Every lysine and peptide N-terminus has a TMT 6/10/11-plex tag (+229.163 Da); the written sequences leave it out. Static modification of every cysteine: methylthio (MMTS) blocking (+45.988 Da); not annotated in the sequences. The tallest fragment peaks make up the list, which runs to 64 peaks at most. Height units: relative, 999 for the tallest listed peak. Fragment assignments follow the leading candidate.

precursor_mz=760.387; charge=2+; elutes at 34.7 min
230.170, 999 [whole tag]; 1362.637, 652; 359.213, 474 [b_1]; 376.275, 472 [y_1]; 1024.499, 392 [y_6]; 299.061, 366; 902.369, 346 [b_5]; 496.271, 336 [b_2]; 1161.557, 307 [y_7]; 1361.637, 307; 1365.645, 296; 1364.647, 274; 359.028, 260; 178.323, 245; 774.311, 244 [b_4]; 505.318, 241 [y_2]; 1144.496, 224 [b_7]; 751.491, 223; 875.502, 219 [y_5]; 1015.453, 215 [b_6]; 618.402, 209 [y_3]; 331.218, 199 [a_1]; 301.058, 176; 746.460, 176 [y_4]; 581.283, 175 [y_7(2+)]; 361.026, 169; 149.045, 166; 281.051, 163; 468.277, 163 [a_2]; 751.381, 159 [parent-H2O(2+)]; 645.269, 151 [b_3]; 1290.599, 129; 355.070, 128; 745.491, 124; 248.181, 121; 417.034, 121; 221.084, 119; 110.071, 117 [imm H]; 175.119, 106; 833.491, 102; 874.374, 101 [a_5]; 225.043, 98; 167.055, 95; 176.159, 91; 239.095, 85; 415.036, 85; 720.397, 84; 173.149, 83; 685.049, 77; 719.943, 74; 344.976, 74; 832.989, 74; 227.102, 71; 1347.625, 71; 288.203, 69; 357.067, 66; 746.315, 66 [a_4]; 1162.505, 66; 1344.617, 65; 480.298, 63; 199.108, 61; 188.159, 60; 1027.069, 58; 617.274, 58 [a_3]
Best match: EHCEQLEK (prob. 99%)
Modifications: only the fixed ones; Chemical formula: C58[13C]8H108N14[15N]2O20S2; Bonds covered: 7 of 7; Protein's organism: Mus musculus; Neutral mass: 1518.759 Da

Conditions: Biological source: Mus musculus. Experimental condition: strain: C57BL/6J; material: quadriceps muscle; extract: TiO2 phosphopeptide enrichment (acetyl-lysine flow-through); sex: male; mixed groups: young, aged, aged + Corylin, pooled reference. Digestion was done with trypsin. MS/MS acquired on Orbitrap Fusion Lumos.